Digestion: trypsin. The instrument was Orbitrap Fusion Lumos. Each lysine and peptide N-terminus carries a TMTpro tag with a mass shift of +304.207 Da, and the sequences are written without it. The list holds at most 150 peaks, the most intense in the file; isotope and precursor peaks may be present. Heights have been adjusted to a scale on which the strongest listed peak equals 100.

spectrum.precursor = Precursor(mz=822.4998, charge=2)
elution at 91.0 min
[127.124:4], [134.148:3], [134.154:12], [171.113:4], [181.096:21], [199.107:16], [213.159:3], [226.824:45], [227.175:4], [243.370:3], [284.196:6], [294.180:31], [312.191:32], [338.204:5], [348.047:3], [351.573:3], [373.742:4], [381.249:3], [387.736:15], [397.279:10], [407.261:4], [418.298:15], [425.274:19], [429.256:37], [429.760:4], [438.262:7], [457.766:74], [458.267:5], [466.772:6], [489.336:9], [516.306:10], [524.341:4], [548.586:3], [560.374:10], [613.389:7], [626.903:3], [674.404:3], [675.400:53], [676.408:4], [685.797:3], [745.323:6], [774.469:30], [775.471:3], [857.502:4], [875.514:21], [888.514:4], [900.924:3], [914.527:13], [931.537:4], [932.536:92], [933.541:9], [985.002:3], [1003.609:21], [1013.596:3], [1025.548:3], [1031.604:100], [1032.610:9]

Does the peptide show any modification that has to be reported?
None.

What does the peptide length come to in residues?
14 residues.

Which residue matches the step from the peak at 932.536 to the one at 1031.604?
That is a gap of 99.068, so it matches valine (V) (residue mass 99.068).

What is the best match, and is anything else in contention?
LAADVTGVPTLLVA
Certainty: high, 99%

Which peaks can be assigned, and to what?
127.124 [reporter ion], 134.148 [reporter ion], 134.154 [reporter ion], 171.113 [y2-H2O], 181.096 [int PT-H2O], 199.107 [int PT], 213.159 [int LV], 227.175 [int LL], 284.196 [y3-H2O], 294.180 [int PTL-H2O], 312.191 [int PTL], 397.279 [y4-H2O], 418.298 [b1], 425.274 [int PTLL], 489.336 [b2], 524.341 [int PTLLV], 560.374 [b3], 613.389 [y6], 675.400 [b4], 676.408 [b4 isotope], 774.469 [b5], 775.471 [b5 isotope], 857.502 [b6-H2O], 875.514 [b6], 914.527 [b7-H2O], 932.536 [b7], 933.541 [b7 isotope], 1003.609 [a8], 1013.596 [b8-H2O], 1031.604 [b8], 1032.610 [b8 isotope]

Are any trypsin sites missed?
Missed sites: 0.

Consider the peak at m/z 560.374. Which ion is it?
For m/z 560.374, the assignment is b3: the first 3 residues (LAA), charge 1+.

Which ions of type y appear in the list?
y6.